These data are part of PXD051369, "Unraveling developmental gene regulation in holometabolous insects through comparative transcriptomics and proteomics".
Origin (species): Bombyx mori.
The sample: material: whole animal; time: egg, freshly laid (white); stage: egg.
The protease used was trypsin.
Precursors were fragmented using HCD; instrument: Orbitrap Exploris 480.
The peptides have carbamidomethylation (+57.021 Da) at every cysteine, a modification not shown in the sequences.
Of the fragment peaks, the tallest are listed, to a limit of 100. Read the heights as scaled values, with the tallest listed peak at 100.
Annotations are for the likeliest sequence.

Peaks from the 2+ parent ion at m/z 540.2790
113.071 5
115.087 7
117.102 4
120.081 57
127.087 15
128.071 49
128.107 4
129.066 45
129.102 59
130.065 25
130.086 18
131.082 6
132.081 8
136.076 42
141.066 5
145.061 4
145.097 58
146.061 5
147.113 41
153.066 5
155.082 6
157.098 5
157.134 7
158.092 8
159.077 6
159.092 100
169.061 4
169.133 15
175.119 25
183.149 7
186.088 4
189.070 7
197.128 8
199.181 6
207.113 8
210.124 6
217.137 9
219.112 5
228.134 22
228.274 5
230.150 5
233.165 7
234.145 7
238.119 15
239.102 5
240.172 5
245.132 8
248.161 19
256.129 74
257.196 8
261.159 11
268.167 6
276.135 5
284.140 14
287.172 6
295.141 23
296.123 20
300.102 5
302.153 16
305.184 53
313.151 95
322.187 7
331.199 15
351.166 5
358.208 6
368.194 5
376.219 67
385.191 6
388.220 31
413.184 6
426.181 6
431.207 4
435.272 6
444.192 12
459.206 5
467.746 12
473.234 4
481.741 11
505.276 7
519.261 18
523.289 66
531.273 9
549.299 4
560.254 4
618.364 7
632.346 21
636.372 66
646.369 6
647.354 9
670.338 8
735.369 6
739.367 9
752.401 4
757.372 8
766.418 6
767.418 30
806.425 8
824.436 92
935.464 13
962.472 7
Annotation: 313.15 = b3, 824.44 = y8, 256.13 = b2, 376.22 = y4, 523.29 = y5, 636.37 = y6, 129.10 = y1-H2O, 120.08 = immonium F, 305.18 = y3, 128.07 = b1, 129.07 = internal AG, 147.11 = y1, 767.42 = y7, 295.14 = b3-H2O, 228.13 = a2, 296.12 = b3-NH3, 248.16 = y2, 130.09 = y1-NH3, 302.15 = internal GML, 238.12 = b2-H2O, 935.46 = y9-NH3, 444.19 = b4, 467.75 = y9-H2O^2, 261.16 = internal LF, 217.14 = internal ML-CO, 531.27 = parent-H2O^2, 806.43 = y8-H2O, 757.37 = b7-H2O, 158.09 = internal QG-CO, 245.13 = internal ML, 618.36 = y6-H2O, 505.28 = y5-H2O, 233.17 = internal LF-CO, 189.07 = internal GM, 358.21 = y4-H2O, 159.08 = internal GT, 426.18 = b4-H2O, 131.08 = internal GT-CO, 287.17 = y3-H2O, 141.07 = internal GT-H2O, 230.15 = y2-H2O, 219.11 = internal FA, 239.10 = b2-NH3, 276.14 = internal FAG, 186.09 = internal QG
Interpretation: [+27.9949]-VQGMLFAGTK, probability 85%
Formula: C48H78N12O14S
Calculated monoisotopic mass: 1078.5481 Da
Precursor error: -4.3 ppm
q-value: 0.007
Observed mass: 1078.543 Da
Order taken from the database: none